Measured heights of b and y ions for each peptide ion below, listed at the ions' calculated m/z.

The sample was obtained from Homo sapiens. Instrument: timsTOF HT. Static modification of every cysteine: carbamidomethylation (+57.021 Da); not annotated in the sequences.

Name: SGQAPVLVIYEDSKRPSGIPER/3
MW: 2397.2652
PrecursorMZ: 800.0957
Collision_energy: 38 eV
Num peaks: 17
273.119 67 b_3
344.156 51 b_4
441.209 32 b_5
456.257 52 y_8^2+
540.278 35 b_6
563.820 70 y_10^2+
685.855 59 y_12^2+
752.430 29 b_8
767.386 44 y_13^2+
823.928 85 y_14^2+
865.514 26 b_9
873.463 86 y_15^2+
930.005 29 y_16^2+
979.539 39 y_17^2+
1028.065 100 y_18^2+
1028.578 94 b_10
1063.584 44 y_19^2+

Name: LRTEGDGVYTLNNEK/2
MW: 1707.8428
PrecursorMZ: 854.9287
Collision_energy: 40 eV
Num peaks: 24
270.192 33 b_2
276.155 15 y_2
371.240 8 b_3
390.198 48 y_3
500.283 26 b_4
504.241 44 y_4
557.304 19 b_5
617.325 55 y_5
672.331 100 b_6
718.373 33 y_6
729.353 13 b_7
828.421 64 b_8
881.436 13 y_7
980.505 12 y_8
991.484 33 b_9
1037.526 45 y_9
1092.532 27 b_10
1152.553 23 y_10
1205.616 23 b_11
1209.575 10 y_11
1319.659 9 b_12
1338.617 14 y_12
1433.702 25 b_13
1562.745 14 b_14